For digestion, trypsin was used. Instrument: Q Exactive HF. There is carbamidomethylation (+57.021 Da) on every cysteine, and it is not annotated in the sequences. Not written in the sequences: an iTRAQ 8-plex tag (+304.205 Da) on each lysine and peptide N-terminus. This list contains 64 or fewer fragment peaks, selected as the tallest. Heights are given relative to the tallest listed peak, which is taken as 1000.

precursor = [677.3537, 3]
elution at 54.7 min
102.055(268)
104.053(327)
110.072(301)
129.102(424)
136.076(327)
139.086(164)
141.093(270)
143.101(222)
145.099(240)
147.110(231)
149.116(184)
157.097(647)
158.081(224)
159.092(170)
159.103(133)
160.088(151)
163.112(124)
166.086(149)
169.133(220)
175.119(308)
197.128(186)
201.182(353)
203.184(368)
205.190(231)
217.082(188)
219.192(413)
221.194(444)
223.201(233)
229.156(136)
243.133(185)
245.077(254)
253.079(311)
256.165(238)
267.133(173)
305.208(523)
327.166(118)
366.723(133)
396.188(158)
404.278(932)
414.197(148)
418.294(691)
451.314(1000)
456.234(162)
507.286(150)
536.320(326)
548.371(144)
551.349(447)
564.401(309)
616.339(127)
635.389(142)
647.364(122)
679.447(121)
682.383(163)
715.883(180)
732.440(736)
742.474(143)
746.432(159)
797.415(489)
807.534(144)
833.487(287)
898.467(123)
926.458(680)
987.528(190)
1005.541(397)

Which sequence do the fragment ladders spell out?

Taking the precursor at m/z 677.3537 with its charge of 3+, we get a neutral mass of 2029.039 Da.

From the C-terminus, the y series, with water plus one proton (19.018) as its origin:
y1 175.119: +156.101 = R
y 536.320: +361.201 = a stretch that the mass alone does not identify
y 635.389: +99.069 = V
y 732.440: +97.051 = P
y 833.487: +101.047 = T
y 1005.541: +172.054 = a gap that could be D + G
From the last y ion up to MH+: 1024.51 = a stretch that the mass alone does not identify

b series, reading in from the N-terminus, initial value a proton (1.007):
b1 404.278: +403.271 = V with the terminal +304.21
b2 551.349: +147.071 = F
b3 682.383: +131.034 = M
b4 797.415: +115.032 = D
b5 926.458: +129.043 = E

The complement of y 1005.541 lies 99.05 from b 926.458: V

From these steps alone: VFMDEV<gap 172.054>TPV<gap 361.201>R.

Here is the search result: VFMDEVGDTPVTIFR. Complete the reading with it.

GD weighs 172.048, for the gap of 172.054.
TIF weighs 361.200, for the gap of 361.201.
Peptide mass: 2029.050 Da (calculated).

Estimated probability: 99%
Peak labels: 175.119 y1; 536.320 y4; 635.389 y5; 732.440 y6; 366.723 y6 2+; 833.487 y7; 1005.541 y9; 404.278 b1; 551.349 b2; 682.383 b3; 797.415 b4; 926.458 b5; 987.528 y9-H2O; 898.467 a5; 102.055 immonium E; 104.053 immonium M